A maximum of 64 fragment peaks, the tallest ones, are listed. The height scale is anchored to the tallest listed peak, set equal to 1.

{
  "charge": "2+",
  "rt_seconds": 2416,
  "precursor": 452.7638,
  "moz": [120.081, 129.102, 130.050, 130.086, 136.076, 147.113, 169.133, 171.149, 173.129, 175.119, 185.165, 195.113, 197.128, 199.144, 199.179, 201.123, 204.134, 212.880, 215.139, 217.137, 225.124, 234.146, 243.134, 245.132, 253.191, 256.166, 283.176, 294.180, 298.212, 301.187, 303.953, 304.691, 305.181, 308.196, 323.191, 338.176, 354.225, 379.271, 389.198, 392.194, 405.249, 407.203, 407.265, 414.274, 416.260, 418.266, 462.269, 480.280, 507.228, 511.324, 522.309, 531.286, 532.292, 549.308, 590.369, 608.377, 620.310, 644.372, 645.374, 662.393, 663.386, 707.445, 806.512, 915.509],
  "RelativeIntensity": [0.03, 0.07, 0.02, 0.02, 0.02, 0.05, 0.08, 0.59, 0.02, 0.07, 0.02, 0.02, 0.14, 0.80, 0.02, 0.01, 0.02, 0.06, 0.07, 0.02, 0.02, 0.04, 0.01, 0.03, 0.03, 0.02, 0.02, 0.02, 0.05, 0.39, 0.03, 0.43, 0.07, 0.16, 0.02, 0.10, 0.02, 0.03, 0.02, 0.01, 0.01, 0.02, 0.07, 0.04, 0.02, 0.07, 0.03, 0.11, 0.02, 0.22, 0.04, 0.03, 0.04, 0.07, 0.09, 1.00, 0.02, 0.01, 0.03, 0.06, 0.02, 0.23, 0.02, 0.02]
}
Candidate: EILMIASK
Assignment confidence: 90%
Competing matches: n/a
PTMs: none; Chemical formula: C40H73N9O12S; Calculated mass: 903.5099 Da; Order not shown by the fragments: E1-I2
Identified fragments:
mz,ion
129.102,y1-H2O
130.086,y1-NH3
147.113,y1
201.123,y4-NH3^2+
215.139,a2
225.124,b2-H2O
234.146,y2
243.134,b2
305.181,y3
418.266,y4
549.308,y5
662.393,y6
Likely interfering peptide: VVVPPLPGK (2+), giving b2 199.144, y2 204.134, b3 298.212, y3 301.187, y4 414.274, y5 511.324, y6 608.377, y7 707.445, y8 806.512

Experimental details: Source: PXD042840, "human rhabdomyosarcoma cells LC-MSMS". Species: Homo sapiens. Sample conditions: run type: blank. Protein cleavage by trypsin. Fragment spectra were generated by HCD and measured on Q Exactive HF.